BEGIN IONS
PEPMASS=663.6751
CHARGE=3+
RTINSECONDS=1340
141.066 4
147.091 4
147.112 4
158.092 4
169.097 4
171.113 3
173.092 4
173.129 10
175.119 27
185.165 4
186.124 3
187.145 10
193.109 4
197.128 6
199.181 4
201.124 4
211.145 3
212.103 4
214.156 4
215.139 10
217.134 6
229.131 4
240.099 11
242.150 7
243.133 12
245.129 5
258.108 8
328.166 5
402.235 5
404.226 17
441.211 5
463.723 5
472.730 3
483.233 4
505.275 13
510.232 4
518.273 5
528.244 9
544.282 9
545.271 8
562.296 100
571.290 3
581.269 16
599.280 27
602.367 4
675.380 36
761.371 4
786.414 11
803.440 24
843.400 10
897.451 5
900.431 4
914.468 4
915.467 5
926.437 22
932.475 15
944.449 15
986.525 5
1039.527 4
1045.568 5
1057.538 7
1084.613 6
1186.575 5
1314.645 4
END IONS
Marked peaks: y1 175.119; y4 404.226; y5 505.275; y6 562.296; y7 675.380; y8 803.440; y9 932.475; y10 1045.568; b4 441.211; b5 528.244; b6 599.280; b8 843.400; b9 944.449; b9^2 472.730; b10 1057.538; b11 1186.575; b12 1314.645; y1-NH3 158.092; y2-NH3 229.131; y6-H2O 544.282; y6-NH3 545.271; y8-NH3 786.414; y9-H2O 914.468; b4-H2O^2 212.103; b5-H2O 510.232; b6-H2O 581.269; b9-H2O 926.437; b9-H2O^2 463.723; b10-H2O 1039.527; internal AP 169.097; internal IG 171.113; internal TA 173.092; internal TL-CO 187.145; internal TL-H2O 197.128; internal QI-CO 214.156; internal TL 215.139; internal PF-CO 217.134; internal EQ-H2O 240.099; internal QI 242.150; internal LE 243.133; internal PF 245.129; internal EQ 258.108
Rank 1: TTTHSAPFTLEQIGTGTAR
Confidence: 0.99
Other candidates: none
Chemical formula: C85H137N25O30
Mass error: +3.6 ppm
Matched intensity: 84%
Bond coverage: 12 of 18
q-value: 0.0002
Protein: Putative Carboxymethylenebutenolidase (NITMOv2_2241, A0A0K2GDG4)
Species: Nitrospira moscoviensis
Observed mass: 1988.003 Da
Order taken from the database: T1-H4, P7-F8, G16-A18

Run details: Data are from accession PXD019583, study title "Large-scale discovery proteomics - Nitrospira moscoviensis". Sample: Nitrospira moscoviensis. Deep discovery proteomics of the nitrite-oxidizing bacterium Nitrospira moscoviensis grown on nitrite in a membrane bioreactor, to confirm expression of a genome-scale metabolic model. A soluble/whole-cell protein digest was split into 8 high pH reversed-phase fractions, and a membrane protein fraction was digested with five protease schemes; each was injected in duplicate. Sample details: strain: M-1; genome: NZ_CP011801.1; material: cells; medium: NOB mineral salts medium with nitrite; setting: membrane bioreactor, steady state; extract: membrane protein fraction (DDM solubilised). Digest: trypsin. The mass spectrometer used for acquisition was Q Exactive.